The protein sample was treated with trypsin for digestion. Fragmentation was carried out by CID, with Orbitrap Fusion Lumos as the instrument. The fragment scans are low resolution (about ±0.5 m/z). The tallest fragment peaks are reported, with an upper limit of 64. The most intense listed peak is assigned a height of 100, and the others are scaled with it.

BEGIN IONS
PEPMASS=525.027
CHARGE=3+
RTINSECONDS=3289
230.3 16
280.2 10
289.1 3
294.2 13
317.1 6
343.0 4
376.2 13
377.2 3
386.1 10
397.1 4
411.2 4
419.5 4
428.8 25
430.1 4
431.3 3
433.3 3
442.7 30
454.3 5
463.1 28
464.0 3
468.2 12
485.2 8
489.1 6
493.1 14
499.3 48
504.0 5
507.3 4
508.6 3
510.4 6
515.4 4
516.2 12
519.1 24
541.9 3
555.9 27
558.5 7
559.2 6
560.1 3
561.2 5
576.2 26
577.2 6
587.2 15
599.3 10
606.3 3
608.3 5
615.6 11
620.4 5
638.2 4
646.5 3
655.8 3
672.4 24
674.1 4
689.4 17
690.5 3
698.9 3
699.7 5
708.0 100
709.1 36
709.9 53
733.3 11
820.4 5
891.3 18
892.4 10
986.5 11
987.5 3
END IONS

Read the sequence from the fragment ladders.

Precursor m/z = 525.027, charge = 3+, neutral mass = 1572.059 Da.

y series read C-terminus first; origin at water plus a proton (19.018):
y1 376.2: +357.2 = K(+229.16)
y2 463.1: +86.9 = S
y3 576.2: +113.1 = L/I
y4 689.4: +113.2 = L/I
y? 986.5: +297.1 = residues not identified by this step
From the last y ion up to MH+: 586.6 = K(+229.16) with the terminal +229.16

These singly charged ions give only part of the sequence: (tmt)-K(tmt)<297.1>LLSK(tmt). L stands for leucine or isoleucine, which have the same mass.

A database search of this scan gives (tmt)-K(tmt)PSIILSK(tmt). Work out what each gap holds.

PSI weighs 297.169, for the gap of 297.1.
Peptide mass: 1572.058 Da (calculated).

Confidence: very strong
Peak assignments: 294.2 = b1²⁺, 376.2 = y1, 377.2 = y1 M+1, 386.1 = b3²⁺, 442.7 = b4²⁺, 463.1 = y2, 464.0 = y2 M+1, 499.3 = b5²⁺, 519.1 = precursor-H2O³⁺, 555.9 = b6²⁺, 576.2 = y3, 577.2 = y3 M+1, 587.2 = b1, 599.3 = b7²⁺, 689.4 = y4, 690.5 = y4 M+1, 986.5 = y7, 987.5 = y7 M+1